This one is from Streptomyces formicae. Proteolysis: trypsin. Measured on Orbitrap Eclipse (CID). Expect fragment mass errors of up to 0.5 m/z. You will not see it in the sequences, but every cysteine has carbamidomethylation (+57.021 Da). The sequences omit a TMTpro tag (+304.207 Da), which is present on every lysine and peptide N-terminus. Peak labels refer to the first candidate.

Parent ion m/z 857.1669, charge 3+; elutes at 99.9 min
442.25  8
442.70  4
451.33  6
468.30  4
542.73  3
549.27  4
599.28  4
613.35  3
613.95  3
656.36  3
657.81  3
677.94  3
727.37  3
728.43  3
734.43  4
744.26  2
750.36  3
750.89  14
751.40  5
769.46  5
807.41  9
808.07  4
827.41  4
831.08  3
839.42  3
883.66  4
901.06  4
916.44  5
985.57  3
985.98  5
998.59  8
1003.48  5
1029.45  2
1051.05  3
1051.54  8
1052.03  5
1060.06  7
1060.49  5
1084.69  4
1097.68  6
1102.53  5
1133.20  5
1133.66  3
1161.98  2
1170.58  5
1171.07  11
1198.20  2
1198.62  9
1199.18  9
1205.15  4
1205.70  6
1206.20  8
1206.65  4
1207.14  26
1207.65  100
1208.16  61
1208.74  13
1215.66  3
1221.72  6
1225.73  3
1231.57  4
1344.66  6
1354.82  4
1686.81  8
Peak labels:
451.33 → y1
883.66 → y2
442.25 → y2 2+
998.59 → y3
1097.68 → y4
549.27 → y4 2+
1225.73 → y5
613.35 → y5 2+
1354.82 → y6
677.94 → y6 2+
734.43 → y7 2+
827.41 → y9 2+
901.06 → y10 2+
985.98 → y12 2+
468.30 → b1
599.28 → b2
656.36 → b3
769.46 → b4
916.44 → b5
1003.48 → b6
1102.53 → b7
1215.66 → b8
1344.66 → b9
1686.81 → b12
1060.06 → b13 2+
1207.65 → y5-H2O
751.40 → b4-H2O
542.73 → b7-H2O 2+
Call: YMGLFSVIEQVDKK (99%)
Elemental formula: C100[13C]21H196N20[15N]6O31S
Monoisotopic mass: 2568.4807 Da
Precursor mass error: -0.7 ppm
Bond coverage: 13 of 13
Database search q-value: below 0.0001
Source protein: Cellulosomal protein (KY5_6410c, A0A291QIP1)
Location: 239-252
Taxon: Streptomyces formicae
Neutral mass: 2568.479 Da